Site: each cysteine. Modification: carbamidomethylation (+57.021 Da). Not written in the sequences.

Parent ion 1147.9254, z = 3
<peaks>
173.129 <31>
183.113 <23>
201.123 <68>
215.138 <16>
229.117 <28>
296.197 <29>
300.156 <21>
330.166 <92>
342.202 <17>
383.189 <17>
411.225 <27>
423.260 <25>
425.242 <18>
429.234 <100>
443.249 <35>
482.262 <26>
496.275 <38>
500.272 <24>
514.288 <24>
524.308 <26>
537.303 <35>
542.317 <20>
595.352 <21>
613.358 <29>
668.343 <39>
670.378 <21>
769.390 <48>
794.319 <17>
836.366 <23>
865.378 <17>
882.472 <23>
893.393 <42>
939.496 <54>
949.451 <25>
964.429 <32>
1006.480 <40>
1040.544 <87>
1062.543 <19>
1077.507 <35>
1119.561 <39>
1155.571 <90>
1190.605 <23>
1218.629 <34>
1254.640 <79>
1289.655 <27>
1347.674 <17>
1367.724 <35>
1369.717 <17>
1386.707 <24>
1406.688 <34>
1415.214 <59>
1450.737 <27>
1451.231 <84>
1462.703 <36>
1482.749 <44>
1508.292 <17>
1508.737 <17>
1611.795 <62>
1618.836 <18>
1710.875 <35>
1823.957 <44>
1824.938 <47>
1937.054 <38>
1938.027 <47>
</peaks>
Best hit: VTLDLAGPVENCHVILVEDIVDTGLTMNYLK
Posterior probability: 0.99
Mods: only the fixed ones
Elemental formula: C152H249N37O49S2
Calculated monoisotopic mass: 3440.7571 Da
Matched intensity: 67%
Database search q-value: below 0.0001
From protein: Hypoxanthine phosphoribosyltransferase (B9G79_03265, A0A1Z3N5I3)
Species: Bdellovibrio bacteriovorus
Observed mass: 3440.754 Da
Peak identities: 173.129: a2, 183.113: b2-H2O, 201.123: b2, 215.138: internal TL, 229.117: internal LD, 296.197: b3-H2O, 300.156: internal DLA, 330.166: internal TLD, 342.202: internal LDL, 411.225: b4-H2O, 423.260: y3, 429.234: b4, 443.249: internal TLDL, 524.308: b5-H2O, 537.303: y4, 542.317: b5, 595.352: b6-H2O, 613.358: b6, 668.343: y5, 670.378: b7, 769.390: y6, 882.472: y7, 939.496: y8, 1040.544: y9, 1155.571: y10, 1254.640: y11, 1367.724: y12, 1386.707: y24^2+, 1406.688: b13, 1415.214: y25^2+, 1450.737: y26^2+, 1451.231: y26^2+ isotope, 1482.749: y13, 1611.795: y14, 1618.836: b15, 1710.875: y15, 1823.957: y16

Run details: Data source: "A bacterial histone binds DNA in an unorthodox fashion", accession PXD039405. Sample details: organism: Bdellovibrio bacteriovorus; material: cells; extract: whole cell extract; method: Q Exactive, HCD, 120 min gradient. Protease: trypsin. Spectra were acquired by HCD fragmentation.